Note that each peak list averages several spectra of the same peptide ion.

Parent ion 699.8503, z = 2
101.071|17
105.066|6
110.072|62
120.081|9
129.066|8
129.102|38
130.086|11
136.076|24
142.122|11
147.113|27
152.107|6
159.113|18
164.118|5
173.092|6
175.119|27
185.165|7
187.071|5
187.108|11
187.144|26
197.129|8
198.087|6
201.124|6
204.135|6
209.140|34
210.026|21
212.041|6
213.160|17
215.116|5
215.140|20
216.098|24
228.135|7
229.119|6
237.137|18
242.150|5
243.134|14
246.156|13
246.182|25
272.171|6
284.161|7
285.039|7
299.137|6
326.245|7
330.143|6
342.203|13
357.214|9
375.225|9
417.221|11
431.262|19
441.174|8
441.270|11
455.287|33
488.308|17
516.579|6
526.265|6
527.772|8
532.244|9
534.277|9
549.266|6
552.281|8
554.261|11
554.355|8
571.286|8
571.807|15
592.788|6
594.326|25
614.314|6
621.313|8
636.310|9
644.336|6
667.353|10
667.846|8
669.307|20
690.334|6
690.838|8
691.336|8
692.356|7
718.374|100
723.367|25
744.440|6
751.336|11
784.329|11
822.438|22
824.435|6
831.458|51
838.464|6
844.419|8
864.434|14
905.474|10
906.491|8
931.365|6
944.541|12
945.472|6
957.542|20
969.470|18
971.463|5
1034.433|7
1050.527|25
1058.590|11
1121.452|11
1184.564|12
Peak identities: 101.071 Imm-Q, 129.102 y(1)-H2O, 130.086 y(1)-NH3, 136.076 Imm-Y, 147.113 y(1), 187.144 a(2), 197.129 b(2)-H2O, 215.140 b(2), 246.182 y(2), 284.161 b(3)-H2O, 357.214 y(3)-NH3, 431.262 y(4), 549.266 y(9)++, 592.788 y(10)++, 594.326 y(5), 667.846 parent-CH4SO++, 691.336 parent-NH3++, 723.367 y(6), 822.438 y(7), 905.474 y(8)-CH4SO, 906.491 y(8)-CH4SO 13C, 969.470 y(8), 1184.564 y(10)
Suggested sequence: LTSQM[+15.9949]VEYGQVK
How sure: firm, 99%
Competing matches: none close
PTMs: oxidation on M5; Chemical formula: C60H99N15O21S; Share of listed intensity explained: 28%; Species: Escherichia coli; Order not fixed by the main ion series: L1-T2, G9-Q10

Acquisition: The sample analysed here came from Escherichia coli. Fragmentation mode: HCD.